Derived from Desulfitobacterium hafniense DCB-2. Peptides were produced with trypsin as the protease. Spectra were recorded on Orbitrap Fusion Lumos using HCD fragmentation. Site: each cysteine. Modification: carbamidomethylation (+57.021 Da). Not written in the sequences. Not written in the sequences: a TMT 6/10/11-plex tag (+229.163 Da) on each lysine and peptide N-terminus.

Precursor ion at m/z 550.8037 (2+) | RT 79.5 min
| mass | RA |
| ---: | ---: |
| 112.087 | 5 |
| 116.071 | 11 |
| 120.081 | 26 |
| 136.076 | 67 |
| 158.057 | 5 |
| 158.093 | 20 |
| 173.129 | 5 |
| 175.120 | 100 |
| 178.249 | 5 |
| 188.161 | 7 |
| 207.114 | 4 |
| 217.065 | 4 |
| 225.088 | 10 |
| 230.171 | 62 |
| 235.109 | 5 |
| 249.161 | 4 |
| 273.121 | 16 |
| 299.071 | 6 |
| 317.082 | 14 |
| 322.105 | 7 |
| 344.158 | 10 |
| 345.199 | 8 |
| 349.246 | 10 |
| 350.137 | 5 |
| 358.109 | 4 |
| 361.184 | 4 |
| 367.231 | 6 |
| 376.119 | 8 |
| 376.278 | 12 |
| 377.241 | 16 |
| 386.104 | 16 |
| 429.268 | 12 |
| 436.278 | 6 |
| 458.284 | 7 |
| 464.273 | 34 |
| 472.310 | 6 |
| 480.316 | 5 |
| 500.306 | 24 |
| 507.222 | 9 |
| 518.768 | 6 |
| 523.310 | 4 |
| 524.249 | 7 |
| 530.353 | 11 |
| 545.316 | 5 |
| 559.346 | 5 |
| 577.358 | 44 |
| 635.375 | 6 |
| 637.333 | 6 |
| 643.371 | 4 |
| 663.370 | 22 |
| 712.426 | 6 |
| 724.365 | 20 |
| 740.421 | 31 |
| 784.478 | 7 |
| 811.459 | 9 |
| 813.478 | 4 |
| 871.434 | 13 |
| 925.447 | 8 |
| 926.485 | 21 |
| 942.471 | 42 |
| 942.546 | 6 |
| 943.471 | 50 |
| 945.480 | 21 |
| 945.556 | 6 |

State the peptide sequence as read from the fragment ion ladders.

The precursor ion (m/z 550.8037, charge 2+) has a neutral mass of 1099.593 Da.

The y ions, taken from the C-terminus, build up from water plus a proton (19.018):
y1 175.120: +156.102 = R
y? 361.184: +186.064 = a gap that may be W, or A + D, or E + G (this step gives no order)
y? 524.249: +163.065 = Y
y? 637.333: +113.084 = L/I
y? 724.365: +87.032 = S
Last y ion to whole peptide (MH+): 376.24 = F with the terminal +229.16

The b series goes from the N-terminus, and its starting value is a proton (1.007):
b1 377.241: +376.234 = F with the terminal +229.16
b2 464.273: +87.032 = S
b3 577.358: +113.085 = L/I
b4 740.421: +163.063 = Y
b5 811.459: +71.038 = A
b6 926.485: +115.026 = D
Last b -> MH+ - H2O (whole peptide): 156.10 = R

Peptide matched to the spectrum: FSIYADR, computed mass 1099.586 Da. These steps cannot tell L from I.

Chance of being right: 0.99
Marked peaks: Imm-R-NH3 = 112.087, Imm-F = 120.081, Imm-Y = 136.076, y1-NH3 = 158.093, y1 = 175.120, int(YA-CO) = 207.114, cleaved tag = 230.171, int(YA) = 235.109, y2-NH3 = 273.121, y3-NH3 = 344.158, a1 = 349.246, int(YAD) = 350.137, y3 = 361.184, b1 = 377.241, a2 = 436.278, b2 = 464.273, y4-NH3 = 507.222, y4 = 524.249, b3-H2O = 559.346, b3 = 577.358, y5 = 637.333, a4 = 712.426, y6 = 724.365, b4 = 740.421, b5 = 811.459, b6 = 926.485